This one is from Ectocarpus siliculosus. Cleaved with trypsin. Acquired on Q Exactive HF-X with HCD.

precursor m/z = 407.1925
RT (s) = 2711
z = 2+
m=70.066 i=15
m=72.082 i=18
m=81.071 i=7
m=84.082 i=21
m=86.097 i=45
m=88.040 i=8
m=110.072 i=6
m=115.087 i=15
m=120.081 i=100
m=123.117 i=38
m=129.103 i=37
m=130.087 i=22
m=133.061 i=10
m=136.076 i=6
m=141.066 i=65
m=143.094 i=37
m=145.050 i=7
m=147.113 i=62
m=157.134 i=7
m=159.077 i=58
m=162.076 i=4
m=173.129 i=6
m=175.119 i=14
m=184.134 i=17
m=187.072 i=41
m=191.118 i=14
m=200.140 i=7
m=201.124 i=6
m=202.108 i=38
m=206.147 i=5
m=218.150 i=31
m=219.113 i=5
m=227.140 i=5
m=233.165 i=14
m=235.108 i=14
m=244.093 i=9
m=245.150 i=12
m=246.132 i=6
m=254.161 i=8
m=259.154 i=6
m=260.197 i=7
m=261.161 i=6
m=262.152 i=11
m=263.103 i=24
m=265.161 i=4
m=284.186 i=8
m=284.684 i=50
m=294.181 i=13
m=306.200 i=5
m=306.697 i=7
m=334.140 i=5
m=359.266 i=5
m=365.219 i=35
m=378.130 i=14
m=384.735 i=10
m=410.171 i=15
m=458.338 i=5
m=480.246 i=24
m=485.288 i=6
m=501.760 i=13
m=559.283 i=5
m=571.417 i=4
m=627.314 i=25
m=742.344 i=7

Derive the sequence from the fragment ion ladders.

At charge 2+, a precursor m/z of 407.1925 gives a neutral mass of 812.370 Da.

For the y series, read from the C-terminus and start from water plus a proton (19.018):
y1 147.113: +128.095 = K
y2 218.150: +71.037 = A
y3 365.219: +147.069 = F
y4 480.246: +115.027 = D
y5 627.314: +147.068 = F
y6 742.344: +115.030 = D
From the last y ion to the intact peptide (MH+): 71.03 = A

Reading from the N-terminal end, the b series starts at a proton (1.007):
b? 187.072: +186.065 = maybe W, or A + D, or E + G; order not shown
b? 334.140: +147.068 = F

Peptide: ADFDFAK | calculated mass: 812.370 Da.

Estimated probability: 0.99
Identified fragments:
y1: 147.11
y2: 218.15
y3: 365.22
y4: 480.25
y5: 627.31
y6: 742.34
b2: 187.07
b3: 334.14
y1-H2O: 129.10
y1-NH3: 130.09
y2-H2O: 200.14
y2-NH3: 201.12
a2: 159.08
internal DFD: 378.13
internal FDF: 410.17
Imm-K-NH3: 84.08
Imm-D: 88.04
Imm-F: 120.08